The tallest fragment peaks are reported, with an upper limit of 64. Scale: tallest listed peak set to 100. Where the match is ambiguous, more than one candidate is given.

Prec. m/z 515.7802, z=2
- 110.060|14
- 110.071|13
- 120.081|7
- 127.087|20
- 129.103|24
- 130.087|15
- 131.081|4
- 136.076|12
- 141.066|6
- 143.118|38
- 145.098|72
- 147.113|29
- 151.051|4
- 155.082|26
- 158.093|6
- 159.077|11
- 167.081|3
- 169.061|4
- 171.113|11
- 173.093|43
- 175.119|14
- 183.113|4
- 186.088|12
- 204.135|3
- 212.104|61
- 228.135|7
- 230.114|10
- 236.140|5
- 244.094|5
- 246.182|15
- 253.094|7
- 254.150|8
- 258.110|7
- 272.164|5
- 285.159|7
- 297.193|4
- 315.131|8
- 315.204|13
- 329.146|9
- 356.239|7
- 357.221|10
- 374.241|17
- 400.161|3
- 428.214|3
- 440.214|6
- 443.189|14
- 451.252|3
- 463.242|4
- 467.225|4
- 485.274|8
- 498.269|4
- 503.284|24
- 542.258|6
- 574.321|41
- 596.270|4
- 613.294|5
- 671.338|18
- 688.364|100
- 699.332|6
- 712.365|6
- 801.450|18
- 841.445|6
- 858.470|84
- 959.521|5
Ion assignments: y1+ +K = 147.113, y2+ +V = 246.182, y3+ +Q = 374.241, y4+ +E = 503.284, y5+ +A = 574.321, y6+ +N = 688.364, y7+ +L = 801.450, y8+ +G = 858.470, y9+ +T = 959.521, b2+ +AT = 173.093, b3+ +G = 230.114, y1-H2O+ = 129.103, y1-NH3+ = 130.087, y4-H2O+ = 485.274, y6-NH3+ = 671.338, y8-NH3+ = 841.445, b2-H2O+ = 155.082, b3-H2O+ = 212.104, b5-NH3+ = 440.214, a2+ = 145.098, int TG-CO = 131.081, int TG-H2O = 141.066, int GL-CO = 143.118, int NA-CO = 158.093, int TG = 159.077, int GL = 171.113, int NA = 186.088, int LN = 228.135, int TGL-H2O = 254.150, int EQ = 258.110, int TGL = 272.164, int GLN = 285.159, int NAE = 315.131, int AEQ = 329.146, int LNAE = 428.214, int NAEQ = 443.189
ID: ATGLNAEQVK
Confidence in the match: 0.99
PTMs: none
Share of listed intensity explained: 80%
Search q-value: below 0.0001
From protein: Uncharacterized protein (A0A8R2R4S7)
Taxon: Bombyx mori
Order not shown by the fragments: none

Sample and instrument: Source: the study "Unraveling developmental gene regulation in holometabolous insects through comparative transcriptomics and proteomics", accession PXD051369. Sample from Bombyx mori. Conditions of this sample: material: whole animal; time: pupa, day 3 post-pupation; stage: pupa. Proteolysis: trypsin. Mass spectrometer Orbitrap Exploris 480, fragmentation HCD.